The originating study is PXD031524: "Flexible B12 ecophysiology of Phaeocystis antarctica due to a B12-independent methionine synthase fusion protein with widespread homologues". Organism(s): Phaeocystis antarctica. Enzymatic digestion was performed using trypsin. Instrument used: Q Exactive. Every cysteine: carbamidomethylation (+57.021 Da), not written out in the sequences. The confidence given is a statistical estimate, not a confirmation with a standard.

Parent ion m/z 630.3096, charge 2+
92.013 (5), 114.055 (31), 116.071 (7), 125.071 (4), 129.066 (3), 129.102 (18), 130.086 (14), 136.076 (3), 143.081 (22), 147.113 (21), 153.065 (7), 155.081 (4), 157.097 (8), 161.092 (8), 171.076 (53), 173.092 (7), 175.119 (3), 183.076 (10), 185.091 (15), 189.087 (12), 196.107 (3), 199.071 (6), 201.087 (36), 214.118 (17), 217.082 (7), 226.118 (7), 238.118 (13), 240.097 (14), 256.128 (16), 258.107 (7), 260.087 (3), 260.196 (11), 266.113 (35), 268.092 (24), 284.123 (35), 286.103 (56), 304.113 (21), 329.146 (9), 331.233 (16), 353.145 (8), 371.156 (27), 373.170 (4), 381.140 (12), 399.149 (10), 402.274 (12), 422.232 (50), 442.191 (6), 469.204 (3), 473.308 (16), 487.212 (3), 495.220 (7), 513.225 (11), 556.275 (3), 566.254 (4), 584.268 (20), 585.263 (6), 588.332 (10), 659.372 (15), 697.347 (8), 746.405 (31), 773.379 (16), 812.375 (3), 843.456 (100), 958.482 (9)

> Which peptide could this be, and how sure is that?
#1 (+42.01)-ASTDPSADAAALK	99%

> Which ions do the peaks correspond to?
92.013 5 unassigned
114.055 31 b1
116.071 7 unassigned
125.071 4 unassigned
129.066 3 unassigned
129.102 18 y1-H2O
130.086 14 y1-NH3
136.076 3 unassigned
143.081 22 int AA
147.113 21 y1
153.065 7 unassigned
155.081 4 unassigned
157.097 8 int PS-CO
161.092 8 int ST-CO
171.076 53 int ST-H2O
173.092 7 a2
175.119 3 unassigned
183.076 10 b2-H2O
185.091 15 int PS
189.087 12 int ST
196.107 3 unassigned
199.071 6 int TD-H2O
201.087 36 b2
214.118 17 int AAA
217.082 7 int TD
226.118 7 unassigned
238.118 13 int PSA-H2O
240.097 14 unassigned
256.128 16 int PSA
258.107 7 int ADA
260.087 3 unassigned
260.196 11 y2
266.113 35 unassigned
268.092 24 unassigned
284.123 35 b3-H2O
286.103 56 int STD-H2O
304.113 21 int STD
329.146 9 int ADAA
331.233 16 y3
353.145 8 unassigned
371.156 27 int DPSA
373.170 4 unassigned
381.140 12 unassigned
399.149 10 b4-H2O
402.274 12 y4
422.232 50 y9²⁺
442.191 6 int PSADA
469.204 3 unassigned
473.308 16 y5
487.212 3 unassigned
495.220 7 unassigned
513.225 11 unassigned
556.275 3 unassigned
566.254 4 unassigned
584.268 20 unassigned
585.263 6 unassigned
588.332 10 y6
659.372 15 y7
697.347 8 unassigned
746.405 31 y8
773.379 16 unassigned
812.375 3 unassigned
843.456 100 y9
958.482 9 y10

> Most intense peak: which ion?
The m/z 843.456 peak is y9, meaning the last 9 residues (PSADAAALK), charge 1+.

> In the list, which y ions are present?
y1, y2, y3, y4, y5, y6, y7, y8, y9 and y10.